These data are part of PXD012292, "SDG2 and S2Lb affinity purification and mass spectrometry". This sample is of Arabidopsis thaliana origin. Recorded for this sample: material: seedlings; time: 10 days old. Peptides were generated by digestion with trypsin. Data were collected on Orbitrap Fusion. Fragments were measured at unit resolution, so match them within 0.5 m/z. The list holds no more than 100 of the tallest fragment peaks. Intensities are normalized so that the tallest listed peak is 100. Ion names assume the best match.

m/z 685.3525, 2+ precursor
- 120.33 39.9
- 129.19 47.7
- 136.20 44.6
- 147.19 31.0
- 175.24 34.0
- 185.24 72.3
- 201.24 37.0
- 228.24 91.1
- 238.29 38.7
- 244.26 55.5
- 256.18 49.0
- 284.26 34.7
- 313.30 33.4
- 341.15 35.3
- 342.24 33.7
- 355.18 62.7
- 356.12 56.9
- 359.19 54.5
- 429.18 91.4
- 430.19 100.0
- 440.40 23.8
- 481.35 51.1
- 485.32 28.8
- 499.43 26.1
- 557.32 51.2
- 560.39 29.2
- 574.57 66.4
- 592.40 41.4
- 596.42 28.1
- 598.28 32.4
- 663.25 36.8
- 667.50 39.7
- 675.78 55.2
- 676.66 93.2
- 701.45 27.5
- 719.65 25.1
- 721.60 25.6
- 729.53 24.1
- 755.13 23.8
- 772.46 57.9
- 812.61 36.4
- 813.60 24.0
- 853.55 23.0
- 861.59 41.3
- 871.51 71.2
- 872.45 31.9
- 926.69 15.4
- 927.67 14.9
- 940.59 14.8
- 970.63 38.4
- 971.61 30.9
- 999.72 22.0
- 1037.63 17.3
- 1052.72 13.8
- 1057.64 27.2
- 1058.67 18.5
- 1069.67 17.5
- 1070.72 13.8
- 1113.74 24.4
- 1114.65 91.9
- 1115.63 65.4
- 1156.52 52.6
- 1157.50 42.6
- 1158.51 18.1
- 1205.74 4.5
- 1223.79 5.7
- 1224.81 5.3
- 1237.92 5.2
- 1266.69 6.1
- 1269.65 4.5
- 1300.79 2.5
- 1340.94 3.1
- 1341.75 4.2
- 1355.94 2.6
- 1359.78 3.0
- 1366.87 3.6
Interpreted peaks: 147.19 [y1 +K], 244.26 [y2 +P], 359.19 [y3 +D], 701.45 [y6 +VDQ], 772.46 [y7 +A], 871.51 [y8 +V], 970.63 [y9 +V], 1057.64 [y10 +S], 1114.65 [y11 +G], 256.18 [b2 +(ac)-NV], 313.30 [b3 +G], 499.43 [b5 +SV], 1223.79 [b12], 853.55 [y8-H2O], 481.35 [b5-H2O], 1205.74 [b12-H2O], 228.24 [a2], 129.19 [a1 or y1-H2O], 676.66 [precursor-H2O^2], 872.45 [y8+i], 1058.67 [y10+i], 1115.63 [y11+i], 1224.81 [b12+i]
Best hit: (ac)-NVGSVVAVDQDPK (confidence 0.85)
Calculated monoisotopic mass: 1368.6885 Da
Intensity explained: 38%
Cleavages seen: 9 of 12
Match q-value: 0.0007
Residues the ladder does not order: N1-V2, V8-Q10